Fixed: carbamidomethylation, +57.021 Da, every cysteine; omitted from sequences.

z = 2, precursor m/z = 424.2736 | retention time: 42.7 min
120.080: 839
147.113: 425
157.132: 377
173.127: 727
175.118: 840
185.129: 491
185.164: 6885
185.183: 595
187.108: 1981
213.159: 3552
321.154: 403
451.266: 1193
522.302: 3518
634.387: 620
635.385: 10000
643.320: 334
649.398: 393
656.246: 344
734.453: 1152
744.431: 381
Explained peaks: {"y1 +R": 175.118, "y3 +LY": 451.266, "y4 +A": 522.302, "y5 +L": 635.385, "y6 +V": 734.453, "b2 +LV": 213.159, "y2-NH3": 321.154, "a2": 185.164, "int LA-CO": 157.132, "int LA": 185.129}
Plausible peptides:
- LVLALYR, 0.99
Chemical formula: C41H70N10O9
Monoisotopic mass: 846.5327 Da
Share of listed intensity explained: 81%
Bonds covered: 5 of 6
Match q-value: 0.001
Taxon: Caenorhabditis elegans
Precursor neutral mass: 846.533 Da

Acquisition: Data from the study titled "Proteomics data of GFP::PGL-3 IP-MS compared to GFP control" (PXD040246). Species: Caenorhabditis elegans. Sample details: material: embryos; treatment: heat stress (26 °C); extract: GFP-Trap immunoprecipitation. Digestion: trypsin. Instrument: Orbitrap Exploris 480, HCD.